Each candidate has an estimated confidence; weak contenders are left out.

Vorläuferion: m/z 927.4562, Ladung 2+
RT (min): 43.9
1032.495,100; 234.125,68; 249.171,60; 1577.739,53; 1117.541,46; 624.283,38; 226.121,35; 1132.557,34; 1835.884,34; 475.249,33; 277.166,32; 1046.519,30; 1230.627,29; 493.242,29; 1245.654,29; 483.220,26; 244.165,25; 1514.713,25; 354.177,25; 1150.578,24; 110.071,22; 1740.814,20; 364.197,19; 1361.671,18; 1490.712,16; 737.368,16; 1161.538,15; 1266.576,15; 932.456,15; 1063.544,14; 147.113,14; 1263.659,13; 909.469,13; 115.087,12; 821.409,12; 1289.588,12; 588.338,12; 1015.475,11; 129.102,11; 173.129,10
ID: [Delta:H(2)C(2)]-LHSEMIAEEEAIGSSPK (prob. 85%)
Calculated mass: 1852.8877 Da
Mass error: +5.5 ppm
Share of listed intensity explained: 49%
Cleavages seen: 10 of 16
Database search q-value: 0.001
Source protein: SH3 domain-containing protein 1 (SH3P1, Q9C865)
Residues: 250-266
Taxon: Arabidopsis thaliana
Neutral mass: 1852.898 Da
Order not shown by the fragments: L1-H2, E8-A11, G13-S15
What each peak is: 110.07 immonium H, 129.10 y1-H2O, 147.11 y1, 244.17 y2, 249.17 a2, 277.17 b2, 364.20 b3, 475.25 y5, 493.24 b4, 588.34 y6, 624.28 b5, 737.37 b6, 1046.52 y10, 1117.54 y11, 1230.63 y12, 1266.58 b11, 1361.67 y13, 1490.71 y14, 1577.74 y15

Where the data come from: Species sampled: Arabidopsis thaliana. Anti-GFP magnetic bead co-IP from GFP-NHP2 or Col-0 tissue; in-solution trypsin digestion (TCEP, MMTS); Evosep One 88 min gradient on C18 column; Orbitrap Exploris 480, positive mode DDA, HCD. Sample conditions: extract: anti-GFP immunoprecipitation. Proteolysis was carried out with trypsin. The spectra were recorded on Orbitrap Exploris 480.